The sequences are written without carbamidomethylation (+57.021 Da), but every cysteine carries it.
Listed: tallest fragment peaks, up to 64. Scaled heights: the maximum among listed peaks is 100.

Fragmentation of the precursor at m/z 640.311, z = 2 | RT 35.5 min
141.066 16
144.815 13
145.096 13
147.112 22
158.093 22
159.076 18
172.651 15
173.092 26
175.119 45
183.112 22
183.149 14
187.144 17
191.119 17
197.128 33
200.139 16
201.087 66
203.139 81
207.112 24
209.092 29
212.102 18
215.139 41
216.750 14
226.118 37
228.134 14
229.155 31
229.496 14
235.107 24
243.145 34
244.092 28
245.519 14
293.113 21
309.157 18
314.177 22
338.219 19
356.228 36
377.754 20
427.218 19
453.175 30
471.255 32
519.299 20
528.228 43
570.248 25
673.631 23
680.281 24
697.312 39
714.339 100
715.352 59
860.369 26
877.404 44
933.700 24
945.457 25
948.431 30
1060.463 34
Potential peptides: {"NKLDDQYAELA": "secure, 99%"}
Calculated mass: 1278.6092 Da
Intensity explained: 34%
Bond coverage: 7 of 10
Protein: Heat shock protein hsp88 (MMYC01_200975, A0A175WGF5)
Precursor neutral mass: 1278.607 Da
Termini: one end was not made by the enzyme
Residues whose order the peaks leave open: N1-K2, D5-Q6, L10-A11
Peak assignments:
b6	714.339
y2	203.139
b7	877.404
b6-NH3	697.312
b2-NH3	226.118
b3	356.228
b2	243.145
b9-NH3	1060.463
b4	471.255
b8	948.431
b7-NH3	860.369
b3-H2O	338.219

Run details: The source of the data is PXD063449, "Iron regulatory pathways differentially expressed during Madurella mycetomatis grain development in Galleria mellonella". organism=Madurella mycetomatis. Sample details: strain: MM55; material: mycelia; treatment: iron limitation; time: 7 days; medium: iron-deplete yeast nitrogen base with glucose and glutamine, pH 6.5; extract: SDS lysate, FASP tryptic digest. Proteins were cut into peptides with trypsin. Acquisition details: instrument Q Exactive, fragmentation HCD.